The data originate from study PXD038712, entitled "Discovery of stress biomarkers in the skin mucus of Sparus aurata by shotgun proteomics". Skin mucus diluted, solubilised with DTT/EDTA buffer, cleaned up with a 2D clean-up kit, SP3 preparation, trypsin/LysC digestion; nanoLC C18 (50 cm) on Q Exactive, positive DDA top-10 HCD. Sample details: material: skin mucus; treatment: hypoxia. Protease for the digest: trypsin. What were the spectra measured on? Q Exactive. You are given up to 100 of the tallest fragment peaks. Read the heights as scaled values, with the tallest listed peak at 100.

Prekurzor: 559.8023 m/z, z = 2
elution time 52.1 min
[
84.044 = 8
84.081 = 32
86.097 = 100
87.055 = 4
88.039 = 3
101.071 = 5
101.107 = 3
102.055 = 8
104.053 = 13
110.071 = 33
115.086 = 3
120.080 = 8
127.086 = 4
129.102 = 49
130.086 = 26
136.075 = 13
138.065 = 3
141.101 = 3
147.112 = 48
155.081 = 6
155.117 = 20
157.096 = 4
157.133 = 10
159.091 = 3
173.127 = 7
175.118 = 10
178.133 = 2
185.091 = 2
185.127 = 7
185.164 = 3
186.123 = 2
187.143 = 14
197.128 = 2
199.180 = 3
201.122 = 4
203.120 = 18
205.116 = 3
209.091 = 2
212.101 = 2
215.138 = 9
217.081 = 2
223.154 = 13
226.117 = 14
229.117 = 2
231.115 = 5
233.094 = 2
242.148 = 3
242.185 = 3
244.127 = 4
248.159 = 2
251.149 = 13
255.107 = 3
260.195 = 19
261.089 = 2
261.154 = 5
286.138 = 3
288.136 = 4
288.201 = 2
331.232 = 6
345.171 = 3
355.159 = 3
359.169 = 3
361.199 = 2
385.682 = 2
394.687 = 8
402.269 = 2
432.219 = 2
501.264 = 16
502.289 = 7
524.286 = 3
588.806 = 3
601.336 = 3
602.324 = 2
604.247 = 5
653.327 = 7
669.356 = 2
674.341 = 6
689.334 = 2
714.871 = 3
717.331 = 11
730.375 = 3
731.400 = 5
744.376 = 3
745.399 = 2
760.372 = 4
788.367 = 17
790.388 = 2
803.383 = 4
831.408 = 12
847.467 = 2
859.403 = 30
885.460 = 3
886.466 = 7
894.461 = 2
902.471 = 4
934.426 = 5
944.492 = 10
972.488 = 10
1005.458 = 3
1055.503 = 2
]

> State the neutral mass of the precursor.
1117.590 Da; that is (m/z − 1.00728) times 2.

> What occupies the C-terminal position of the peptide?
K = lysine.

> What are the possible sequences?
1) DRGGMSLAALK (very strong, 99%)

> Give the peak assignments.
y1 (147.112), y2 (260.195), y3 (331.232), y4 (402.269), y9 (847.467), y10++ (502.289), b6 (604.247), b7 (717.331), b7++ (359.169), b8 (788.367), b8++ (394.687), b9 (859.403), b10 (972.488), y1-H2O (129.102), y1-NH3 (130.086), y2-H2O (242.185), b2-NH3 (255.107), b8-H2O++ (385.682), a1 (88.039), a7 (689.334), a8 (760.372), a9 (831.408), a10 (944.492), immonium K-NH3 (84.081), immonium L/I (86.097), immonium K (101.107), immonium M (104.053)